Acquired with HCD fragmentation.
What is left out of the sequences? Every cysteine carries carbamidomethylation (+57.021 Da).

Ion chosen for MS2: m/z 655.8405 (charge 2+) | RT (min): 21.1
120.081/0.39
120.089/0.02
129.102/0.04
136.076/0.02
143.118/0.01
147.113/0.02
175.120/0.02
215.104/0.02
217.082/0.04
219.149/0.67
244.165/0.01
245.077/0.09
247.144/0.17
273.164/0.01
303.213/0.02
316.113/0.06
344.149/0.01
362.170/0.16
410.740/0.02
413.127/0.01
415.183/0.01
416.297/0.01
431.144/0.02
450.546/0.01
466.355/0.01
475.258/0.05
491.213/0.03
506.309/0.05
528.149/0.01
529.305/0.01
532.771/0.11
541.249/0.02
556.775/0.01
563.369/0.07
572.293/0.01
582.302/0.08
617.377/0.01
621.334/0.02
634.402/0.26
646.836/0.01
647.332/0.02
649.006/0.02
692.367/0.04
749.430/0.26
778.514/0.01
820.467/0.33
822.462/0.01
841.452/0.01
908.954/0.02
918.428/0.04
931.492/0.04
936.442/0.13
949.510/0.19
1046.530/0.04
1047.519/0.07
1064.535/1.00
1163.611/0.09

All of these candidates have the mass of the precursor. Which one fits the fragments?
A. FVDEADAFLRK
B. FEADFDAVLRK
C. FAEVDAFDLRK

A, which is FVDEADAFLRK.

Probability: 99%
Interpreted peaks: 120.081 -> F immonium, 129.102 -> y1-18, 147.113 -> y1, 215.104 -> int VD, 217.082 -> int DE-28, 219.149 -> a2, 245.077 -> int DE, 247.144 -> b2, 303.213 -> y2, 316.113 -> int DEA, 362.170 -> b3, 410.740 -> y7^2, 415.183 -> int VDEA, 416.297 -> y3, 475.258 -> y8^2, 491.213 -> b4, 532.771 -> y9^2, 563.369 -> y4, 582.302 -> y10^2, 617.377 -> y5-17, 634.402 -> y5, 646.836 -> precursor-18^2, 647.332 -> precursor-17^2, 749.430 -> y6, 820.467 -> y7, 931.492 -> y8-18, 949.510 -> y8, 1046.530 -> y9-18, 1047.519 -> y9-17, 1064.535 -> y9, 1163.611 -> y10